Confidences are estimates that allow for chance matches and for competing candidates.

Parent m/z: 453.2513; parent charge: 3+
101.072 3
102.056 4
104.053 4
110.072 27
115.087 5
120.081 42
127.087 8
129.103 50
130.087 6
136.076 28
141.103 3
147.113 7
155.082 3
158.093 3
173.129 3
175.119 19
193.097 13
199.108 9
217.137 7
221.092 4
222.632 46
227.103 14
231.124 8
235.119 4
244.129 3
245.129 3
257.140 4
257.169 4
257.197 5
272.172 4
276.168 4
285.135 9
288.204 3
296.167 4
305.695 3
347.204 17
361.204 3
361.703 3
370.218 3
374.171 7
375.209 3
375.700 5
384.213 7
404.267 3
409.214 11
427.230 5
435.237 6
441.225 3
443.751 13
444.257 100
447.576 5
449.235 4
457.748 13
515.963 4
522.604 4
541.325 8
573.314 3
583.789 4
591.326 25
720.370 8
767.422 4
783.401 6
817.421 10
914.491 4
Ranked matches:
  KKHFPEFPATR (confidence 99%)
Mods: none | Elemental formula: C64H96N18O15 | Matched intensity: 73% | Organism: Homo sapiens | Measured neutral mass: 1356.732 Da | Stretches of unproven order: H3-F4
Peak assignments:
101.072 3 ?
102.056 4 imm(E)
104.053 4 ?
110.072 27 imm(H)
115.087 5 ?
120.081 42 imm(F)
127.087 8 ?
129.103 50 b2(2+)
130.087 6 ?
136.076 28 ?
141.103 3 ?
147.113 7 ?
155.082 3 ?
158.093 3 y1-NH3
173.129 3 ?
175.119 19 y1
193.097 13 ?
199.108 9 int. PE-CO
217.137 7 ?
221.092 4 ?
222.632 46 y4(2+)
227.103 14 int. PE
231.124 8 ?
235.119 4 ?
244.129 3 ?
245.129 3 int. FP
257.140 4 int. HF-CO
257.169 4 ?
257.197 5 b2
272.172 4 ?
276.168 4 y2
285.135 9 int. HF
288.204 3 ?
296.167 4 y5(2+)
305.695 3 ?
347.204 17 y3
361.204 3 ?
361.703 3 ?
370.218 3 ?
374.171 7 int. FPE
375.209 3 b6-H2O(2+)
375.700 5 b6-NH3(2+)
384.213 7 b6(2+)
404.267 3 ?
409.214 11 y7(2+)
427.230 5 y4-NH3
435.237 6 ?
441.225 3 ?
443.751 13 ?
444.257 100 y4
447.576 5 precursor-NH3(3+)
449.235 4 b7-NH3(2+)
457.748 13 b7(2+)
515.963 4 ?
522.604 4 ?
541.325 8 b4
573.314 3 y5-H2O
583.789 4 ?
591.326 25 y5
720.370 8 y6
767.422 4 b6
783.401 6 ?
817.421 10 y7
914.491 4 b7

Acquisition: Source species: Homo sapiens. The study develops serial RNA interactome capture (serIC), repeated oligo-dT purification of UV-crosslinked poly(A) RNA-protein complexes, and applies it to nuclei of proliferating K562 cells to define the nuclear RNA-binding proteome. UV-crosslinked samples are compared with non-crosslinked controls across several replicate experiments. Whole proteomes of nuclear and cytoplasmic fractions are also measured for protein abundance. The digesting enzyme was trypsin. Fragmentation by HCD.